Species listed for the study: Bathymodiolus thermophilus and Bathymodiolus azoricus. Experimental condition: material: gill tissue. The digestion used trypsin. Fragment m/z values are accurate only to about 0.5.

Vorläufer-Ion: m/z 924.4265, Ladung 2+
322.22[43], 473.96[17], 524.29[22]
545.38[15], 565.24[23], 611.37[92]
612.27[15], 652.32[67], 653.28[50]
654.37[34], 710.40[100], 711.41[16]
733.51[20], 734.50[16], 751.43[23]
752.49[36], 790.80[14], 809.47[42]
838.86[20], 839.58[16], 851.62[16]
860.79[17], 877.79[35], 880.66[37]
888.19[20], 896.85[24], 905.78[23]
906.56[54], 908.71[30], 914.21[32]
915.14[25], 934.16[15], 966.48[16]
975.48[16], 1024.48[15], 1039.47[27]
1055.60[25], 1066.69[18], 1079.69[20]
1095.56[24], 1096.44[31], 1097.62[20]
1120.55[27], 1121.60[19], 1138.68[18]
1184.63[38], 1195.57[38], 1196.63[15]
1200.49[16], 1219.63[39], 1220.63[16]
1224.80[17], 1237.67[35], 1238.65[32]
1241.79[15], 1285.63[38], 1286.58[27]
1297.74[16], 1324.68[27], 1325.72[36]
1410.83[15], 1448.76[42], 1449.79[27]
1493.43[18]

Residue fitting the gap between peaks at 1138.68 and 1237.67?
Spacing 98.99 -> valine (V), residue mass 99.07.

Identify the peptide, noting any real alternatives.
GTLQYTEDMVVSSDFR
ID confidence: 0.99
Could also be: nothing close

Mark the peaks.
| m/z | ion |
|---|---|
| 322.22 | y_2 |
| 524.29 | y_4 |
| 545.38 | b_5-H2O |
| 611.37 | y_5 |
| 612.27 | y_5+i |
| 710.40 | y_6 |
| 711.41 | y_6+i |
| 809.47 | y_7 |
| 1039.47 | b_9 |
| 1055.60 | y_9 |
| 1120.55 | b_10-H2O |
| 1138.68 | b_10 |
| 1184.63 | y_10 |
| 1219.63 | b_11-H2O |
| 1237.67 | b_11 |
| 1238.65 | b_11+i |
| 1285.63 | y_11 |
| 1286.58 | y_11+i |
| 1324.68 | b_12 |
| 1448.76 | y_12 |
| 1449.79 | y_12+i |

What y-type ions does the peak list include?
y2, y4, y5, y6, y7, y9, y10, y11 and y12.

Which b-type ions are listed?
b9, b10, b11 and b12.

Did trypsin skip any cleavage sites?
Missed sites: 0.